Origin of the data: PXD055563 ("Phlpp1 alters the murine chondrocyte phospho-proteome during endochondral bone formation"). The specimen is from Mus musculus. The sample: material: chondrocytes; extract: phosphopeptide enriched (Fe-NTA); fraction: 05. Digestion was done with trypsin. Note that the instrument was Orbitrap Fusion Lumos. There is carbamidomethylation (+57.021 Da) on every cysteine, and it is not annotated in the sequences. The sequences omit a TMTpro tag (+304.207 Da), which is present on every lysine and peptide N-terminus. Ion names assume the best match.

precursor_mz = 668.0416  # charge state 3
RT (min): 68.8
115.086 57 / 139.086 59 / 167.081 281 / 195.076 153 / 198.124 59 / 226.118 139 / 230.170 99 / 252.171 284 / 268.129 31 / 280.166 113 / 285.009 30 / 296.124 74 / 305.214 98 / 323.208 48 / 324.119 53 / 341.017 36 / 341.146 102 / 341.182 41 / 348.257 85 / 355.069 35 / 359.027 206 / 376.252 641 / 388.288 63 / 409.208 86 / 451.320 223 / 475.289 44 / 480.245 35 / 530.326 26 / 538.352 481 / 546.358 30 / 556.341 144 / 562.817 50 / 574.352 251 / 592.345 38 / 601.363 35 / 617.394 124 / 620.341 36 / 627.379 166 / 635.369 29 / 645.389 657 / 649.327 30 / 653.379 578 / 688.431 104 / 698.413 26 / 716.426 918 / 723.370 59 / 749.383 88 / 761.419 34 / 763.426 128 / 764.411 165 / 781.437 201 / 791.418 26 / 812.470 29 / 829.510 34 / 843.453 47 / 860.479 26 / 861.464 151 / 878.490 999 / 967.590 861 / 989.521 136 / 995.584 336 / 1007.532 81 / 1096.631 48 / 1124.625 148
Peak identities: y1 (451.320), y2 (538.352), y3 (653.379), y4 (781.437), y5 (878.490), y6 (1007.532), b1 (376.252), b3 (574.352), b4 (645.389), b5 (716.426), b6 (829.510), b8 (995.584), b9 (1124.625), y3-H2O (635.369), y4-H2O (763.426), y4-NH3 (764.411), y5-H2O (860.479), y5-NH3 (861.464), y6-H2O (989.521), b3-H2O (556.341), b4-H2O (627.379), b5-H2O (698.413), a1 (348.257), a3 (546.358), a4 (617.394), a5 (688.431), a8 (967.590), a9 (1096.631), int S[-18.0106]P-CO (139.086), int S[-18.0106]P (167.081), int PQ-CO (198.124), int PQ (226.118), int LS[-18.0106]P (280.166), int S[-18.0106]PE (296.124), int PQD (341.146), int PTAA (341.182), int LS[-18.0106]PE (409.208), whole tag (305.214)
Match: APTAALS[-18.0106]PEPQDSK (confidence 0.85)
Modified residues: dehydration on S7
Error: +0.1 ppm
Share of listed intensity explained: 84%
Bonds covered: 11 of 13
Order not shown by the fragments: P2-T3, S7-P8